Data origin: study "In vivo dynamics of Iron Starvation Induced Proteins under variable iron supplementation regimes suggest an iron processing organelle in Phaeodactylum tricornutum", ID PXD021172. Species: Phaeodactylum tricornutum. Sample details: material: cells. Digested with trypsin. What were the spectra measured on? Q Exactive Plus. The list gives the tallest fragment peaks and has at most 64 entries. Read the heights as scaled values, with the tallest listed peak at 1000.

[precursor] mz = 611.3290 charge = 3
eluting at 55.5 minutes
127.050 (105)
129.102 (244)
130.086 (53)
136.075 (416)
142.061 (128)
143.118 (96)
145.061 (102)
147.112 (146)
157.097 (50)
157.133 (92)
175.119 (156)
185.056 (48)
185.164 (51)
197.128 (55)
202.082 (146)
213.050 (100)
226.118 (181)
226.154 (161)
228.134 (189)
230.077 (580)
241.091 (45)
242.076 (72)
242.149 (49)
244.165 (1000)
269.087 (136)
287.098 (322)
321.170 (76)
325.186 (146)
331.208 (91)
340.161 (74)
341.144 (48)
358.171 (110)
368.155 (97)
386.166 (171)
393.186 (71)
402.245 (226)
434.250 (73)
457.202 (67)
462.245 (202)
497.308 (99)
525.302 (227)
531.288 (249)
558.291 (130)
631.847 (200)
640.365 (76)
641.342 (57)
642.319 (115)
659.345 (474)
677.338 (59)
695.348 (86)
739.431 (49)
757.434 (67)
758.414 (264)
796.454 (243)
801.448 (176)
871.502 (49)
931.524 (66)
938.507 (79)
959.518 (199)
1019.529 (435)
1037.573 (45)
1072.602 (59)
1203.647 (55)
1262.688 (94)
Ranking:
- (cam)-DGGVAIPQVHPVVFDPK, probability 0.50
- D(cam)GGVAIPQVHPVVFDPK, probability 0.20
- anything else, probability 0.30
These differ only in where the modification sits.
Ion assignments (top candidate): y1-H2O+ at 129.102, y1-NH3+ at 130.086, a1+ at 145.061, y1+ at 147.112, a2+ at 202.082, y2-H2O+ at 226.154, int(GVA) at 228.134, b2+ at 230.077, y2+ at 244.165, b3-H2O+ at 269.087, b3+ at 287.098, int(PQV) at 325.186, a4+ at 358.171, b4-H2O+ at 368.155, b4+ at 386.166, b5+ at 457.202, int(PQVH) at 462.245, int(PVVFD) at 558.291, y11++ at 631.847, y7+ at 801.448, y8+ at 938.507, y9+ at 1037.573, y11+ at 1262.688